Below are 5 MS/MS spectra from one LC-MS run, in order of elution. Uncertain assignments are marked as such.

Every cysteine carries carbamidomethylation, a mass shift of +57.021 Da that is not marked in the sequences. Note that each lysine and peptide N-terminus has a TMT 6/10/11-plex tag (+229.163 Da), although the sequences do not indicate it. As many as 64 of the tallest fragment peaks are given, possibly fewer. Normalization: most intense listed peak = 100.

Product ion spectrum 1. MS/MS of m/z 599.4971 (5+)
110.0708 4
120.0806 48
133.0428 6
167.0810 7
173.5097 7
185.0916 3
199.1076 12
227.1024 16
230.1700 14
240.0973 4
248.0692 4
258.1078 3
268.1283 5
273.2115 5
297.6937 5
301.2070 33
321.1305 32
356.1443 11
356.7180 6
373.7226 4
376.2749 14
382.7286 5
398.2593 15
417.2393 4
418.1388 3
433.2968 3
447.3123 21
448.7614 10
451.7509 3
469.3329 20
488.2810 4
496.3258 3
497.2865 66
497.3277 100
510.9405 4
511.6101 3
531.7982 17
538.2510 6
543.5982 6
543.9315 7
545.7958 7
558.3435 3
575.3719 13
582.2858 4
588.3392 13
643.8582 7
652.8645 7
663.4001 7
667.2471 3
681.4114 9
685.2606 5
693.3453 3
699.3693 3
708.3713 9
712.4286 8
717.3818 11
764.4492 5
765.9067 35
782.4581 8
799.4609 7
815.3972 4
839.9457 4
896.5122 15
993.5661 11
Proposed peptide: APVPSTCSSTFPEELS[+79.9663]PPSHQAK picked at isotope +1
Match confidence: 99%
Modifications: phosphorylation on S16
Calculated monoisotopic mass: 2991.4455 Da
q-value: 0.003
Neutral mass: 2992.449 Da (M+1 peak)
Fragment annotation: 376.2749 -> y_1, 447.3123 -> y_2, 575.3719 -> y_3, 712.4286 -> y_4, 356.7180 -> y_4^2+, 799.4609 -> y_5, 896.5122 -> y_6, 448.7614 -> y_6^2+, 993.5661 -> y_7, 497.2865 -> y_7^2+, 543.5982 -> y_12^3+, 301.2070 -> b_1, 398.2593 -> b_2, 497.3277 -> b_3, 681.4114 -> b_5, 782.4581 -> b_6, 558.3435 -> y_3-NH3, 488.2810 -> y_7-H2O^2+, 531.7982 -> y_8-H3PO4^2+, 588.3392 -> y_9-H3PO4^2+, 652.8645 -> y_10-H3PO4^2+, 717.3818 -> y_11-H3PO4^2+, 765.9067 -> y_12-H3PO4^2+, 663.4001 -> b_5-H2O, 764.4492 -> b_6-H2O, 273.2115 -> a_1, 469.3329 -> a_3, 167.0810 -> int PS-H2O, 185.0916 -> int PS, 199.1076 -> int PE-CO, 227.1024 -> int PE, 248.0692 -> int CS, 356.1443 -> int PEE, 110.0708 -> imm H, 120.0806 -> imm F, 133.0428 -> imm C(cam), 230.1700 -> tag ion, 543.9315 -> y_12^3+ 13C

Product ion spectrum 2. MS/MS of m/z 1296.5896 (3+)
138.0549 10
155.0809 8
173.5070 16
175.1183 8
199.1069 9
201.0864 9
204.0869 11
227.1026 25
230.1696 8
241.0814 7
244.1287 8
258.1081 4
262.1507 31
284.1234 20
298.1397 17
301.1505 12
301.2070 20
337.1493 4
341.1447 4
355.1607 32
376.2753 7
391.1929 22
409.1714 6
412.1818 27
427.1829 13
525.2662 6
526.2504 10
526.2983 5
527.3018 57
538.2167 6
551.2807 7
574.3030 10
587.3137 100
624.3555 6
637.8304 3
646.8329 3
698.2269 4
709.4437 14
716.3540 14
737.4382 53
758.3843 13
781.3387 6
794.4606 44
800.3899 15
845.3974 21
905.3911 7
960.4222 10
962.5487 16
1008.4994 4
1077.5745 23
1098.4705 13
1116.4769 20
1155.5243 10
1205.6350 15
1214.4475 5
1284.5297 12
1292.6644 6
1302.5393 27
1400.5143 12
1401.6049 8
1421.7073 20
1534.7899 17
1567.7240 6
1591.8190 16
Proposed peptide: APEPLGPADQSELGPEQLEAEVGESS[+79.9663]DEEPVESR picked at isotope +1
Match confidence: 60%
Alternatives: APEPLGPADQSELGPEQLEAEVGES[+79.9663]SDEEPVESR picked at isotope +1 40%
Neutral mass: 3886.747 Da (M+1 peak)
Fragment annotation, taking the likeliest candidate: 175.1183 -> y_1, 262.1507 -> y_2, 391.1929 -> y_3, 587.3137 -> y_5, 716.3540 -> y_6, 845.3974 -> y_7, 960.4222 -> y_8, 1214.4475 -> y_10, 1400.5143 -> y_12, 301.2070 -> b_1, 527.3018 -> b_3, 624.3555 -> b_4, 737.4382 -> b_5, 794.4606 -> b_6, 962.5487 -> b_8, 1077.5745 -> b_9, 1205.6350 -> b_10, 1292.6644 -> b_11, 1421.7073 -> b_12, 1534.7899 -> b_13, 1591.8190 -> b_14, 1116.4769 -> y_10-H3PO4, 1302.5393 -> y_12-H3PO4, 1401.6049 -> y_13-H3PO4, 709.4437 -> a_5, 155.0809 -> int GP, 199.1069 -> int PE-CO, 201.0864 -> int EA, 227.1026 -> int PE, 258.1081 -> int EQ, 284.1234 -> int PAD, 337.1493 -> int PEQ-H2O, 341.1447 -> int GPAD, 355.1607 -> int PEQ, 412.1818 -> int PADQ, 551.2807 -> int PLGPAD, 230.1696 -> tag ion

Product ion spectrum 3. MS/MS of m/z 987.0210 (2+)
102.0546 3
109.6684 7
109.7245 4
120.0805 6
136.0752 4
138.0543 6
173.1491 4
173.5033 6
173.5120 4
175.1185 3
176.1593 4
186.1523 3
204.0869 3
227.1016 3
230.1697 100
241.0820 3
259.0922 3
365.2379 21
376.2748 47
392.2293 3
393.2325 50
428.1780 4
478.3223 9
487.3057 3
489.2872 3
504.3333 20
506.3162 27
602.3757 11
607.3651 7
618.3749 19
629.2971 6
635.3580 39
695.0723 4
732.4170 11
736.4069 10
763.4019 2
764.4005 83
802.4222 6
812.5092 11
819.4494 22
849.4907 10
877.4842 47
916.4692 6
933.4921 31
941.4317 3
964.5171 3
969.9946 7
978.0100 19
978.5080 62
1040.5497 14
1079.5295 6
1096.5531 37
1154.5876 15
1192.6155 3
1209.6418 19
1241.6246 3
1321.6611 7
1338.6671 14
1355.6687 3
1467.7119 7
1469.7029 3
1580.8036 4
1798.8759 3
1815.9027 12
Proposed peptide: YLQ[+0.9840]EIYNSNNQK
Match confidence: 99%
Modifications: deamidation on Q3
Calculated monoisotopic mass: 1972.0308 Da
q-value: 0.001
Neutral mass: 1972.027 Da
Fragment annotation: 376.2748 -> y_1, 504.3333 -> y_2, 618.3749 -> y_3, 732.4170 -> y_4, 819.4494 -> y_5, 933.4921 -> y_6, 1096.5531 -> y_7, 1209.6418 -> y_8, 1467.7119 -> y_10, 1580.8036 -> y_11, 393.2325 -> b_1, 506.3162 -> b_2, 635.3580 -> b_3, 764.4005 -> b_4, 877.4842 -> b_5, 1040.5497 -> b_6, 1154.5876 -> b_7, 1241.6246 -> b_8, 1355.6687 -> b_9, 1469.7029 -> b_10, 487.3057 -> y_2-NH3, 802.4222 -> y_5-NH3, 916.4692 -> y_6-NH3, 1079.5295 -> y_7-NH3, 1192.6155 -> y_8-NH3, 1321.6611 -> y_9-NH3, 365.2379 -> a_1, 478.3223 -> a_2, 607.3651 -> a_3, 736.4069 -> a_4, 849.4907 -> a_5, 978.0100 -> p-H2O^2+, 978.5080 -> p-NH3^2+, 241.0820 -> int Q[+0.9840]E-H2O, 259.0922 -> int Q[+0.9840]E, 102.0546 -> imm E, 136.0752 -> imm Y, 230.1697 -> tag ion

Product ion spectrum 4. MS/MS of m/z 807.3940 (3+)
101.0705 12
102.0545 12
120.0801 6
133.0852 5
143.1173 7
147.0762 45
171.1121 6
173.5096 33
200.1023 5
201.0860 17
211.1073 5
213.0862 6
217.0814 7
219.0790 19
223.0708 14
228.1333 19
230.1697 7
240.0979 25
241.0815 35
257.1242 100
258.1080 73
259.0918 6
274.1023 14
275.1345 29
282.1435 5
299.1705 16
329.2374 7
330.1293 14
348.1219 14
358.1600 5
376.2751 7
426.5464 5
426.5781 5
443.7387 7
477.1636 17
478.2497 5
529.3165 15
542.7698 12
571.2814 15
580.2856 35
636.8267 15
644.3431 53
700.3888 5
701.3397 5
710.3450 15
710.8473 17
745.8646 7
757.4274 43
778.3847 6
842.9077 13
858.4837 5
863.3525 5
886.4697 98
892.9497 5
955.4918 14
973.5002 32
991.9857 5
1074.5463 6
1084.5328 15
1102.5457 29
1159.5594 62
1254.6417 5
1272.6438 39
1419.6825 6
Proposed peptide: VAEDLESEGLM[+15.9949]AEEVQAVQQ
Match confidence: 99%
Modifications: oxidation on M11
Calculated monoisotopic mass: 2419.1627 Da
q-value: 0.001
Neutral mass: 2419.160 Da
Fragment annotation: 147.0762 -> y_1, 275.1345 -> y_2, 329.2374 -> b_1, 529.3165 -> b_3, 644.3431 -> b_4, 757.4274 -> b_5, 886.4697 -> b_6, 973.5002 -> b_7, 1102.5457 -> b_8, 1159.5594 -> b_9, 1272.6438 -> b_10, 1419.6825 -> b_11, 257.1242 -> y_2-H2O, 258.1080 -> y_2-NH3, 955.4918 -> b_7-H2O, 1084.5328 -> b_8-H2O, 1254.6417 -> b_10-H2O, 1074.5463 -> a_8, 143.1173 -> int GL-CO, 171.1121 -> int GL, 200.1023 -> int QA, 201.0860 -> int AE, 217.0814 -> int ES, 219.0790 -> int M[+15.9949]A, 228.1333 -> int VQ, 241.0815 -> int EE-H2O, 259.0918 -> int EE, 274.1023 -> int SEG, 299.1705 -> int VQA, 330.1293 -> int AEE, 348.1219 -> int M[+15.9949]AE, 358.1600 -> int EDL, 477.1636 -> int M[+15.9949]AEE, 101.0705 -> imm Q, 102.0545 -> imm E, 230.1697 -> tag ion

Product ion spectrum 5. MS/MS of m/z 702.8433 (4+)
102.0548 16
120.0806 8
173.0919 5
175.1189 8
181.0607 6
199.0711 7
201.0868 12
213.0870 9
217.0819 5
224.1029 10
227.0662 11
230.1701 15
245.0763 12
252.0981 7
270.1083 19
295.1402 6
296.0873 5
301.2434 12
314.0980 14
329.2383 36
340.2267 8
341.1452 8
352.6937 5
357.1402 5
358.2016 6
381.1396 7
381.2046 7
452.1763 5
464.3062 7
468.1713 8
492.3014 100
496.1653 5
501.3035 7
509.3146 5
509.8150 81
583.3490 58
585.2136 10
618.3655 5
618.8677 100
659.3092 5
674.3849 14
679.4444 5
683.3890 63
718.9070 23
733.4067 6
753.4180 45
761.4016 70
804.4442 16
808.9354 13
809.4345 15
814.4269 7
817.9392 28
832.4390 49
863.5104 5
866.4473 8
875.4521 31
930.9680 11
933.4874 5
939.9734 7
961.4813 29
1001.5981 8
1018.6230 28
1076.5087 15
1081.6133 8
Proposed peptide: VYPN[+0.9840]GAEDES[+79.9663]AEAFPLEFKR
Match confidence: 90%
Modifications: deamidation on N4 and phosphorylation on S10
Calculated monoisotopic mass: 2807.3461 Da
Neutral mass: 2807.344 Da
Fragment annotation: 175.1189 -> y_1, 679.4444 -> y_3, 340.2267 -> y_3^2+, 1018.6230 -> y_6, 509.8150 -> y_6^2+, 583.3490 -> y_7^2+, 618.8677 -> y_8^2+, 683.3890 -> y_9^2+, 718.9070 -> y_10^2+, 329.2383 -> b_1, 492.3014 -> b_2, 761.4016 -> b_5, 832.4390 -> b_6, 961.4813 -> b_7, 1076.5087 -> b_8, 1001.5981 -> y_6-NH3, 501.3035 -> y_6-NH3^2+, 674.3849 -> y_9-H2O^2+, 753.4180 -> y_11-H3PO4^2+, 817.9392 -> y_12-H3PO4^2+, 875.4521 -> y_13-H3PO4^2+, 939.9734 -> y_14-H3PO4^2+, 814.4269 -> b_6-H2O, 301.2434 -> a_1, 464.3062 -> a_2, 733.4067 -> a_5, 804.4442 -> a_6, 933.4874 -> a_7, 173.0919 -> int AE-CO, 201.0868 -> int AE, 213.0870 -> int PN[+0.9840], 217.0819 -> int ED-CO, 227.0662 -> int ED-H2O, 245.0763 -> int ED, 270.1083 -> int PN[+0.9840]G, 341.1452 -> int PN[+0.9840]GA, 585.2136 -> int PN[+0.9840]GAED, 102.0548 -> imm E, 120.0806 -> imm F, 230.1701 -> tag ion

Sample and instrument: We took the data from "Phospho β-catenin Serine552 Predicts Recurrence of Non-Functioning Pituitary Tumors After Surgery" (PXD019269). Organism of origin: Homo sapiens. The sample: material: pituitary tumour tissue; clinical group: non-functioning pituitary tumour; extract: TiO2 phosphopeptide enrichment; tmt channels: non-invasive/non-recurrent (126), invasive (127, 129), recurrent (130); fraction: bRPLC fraction 2. Enzymatic digestion was performed using trypsin. The instrument was LTQ Orbitrap, and the fragmentation method was HCD.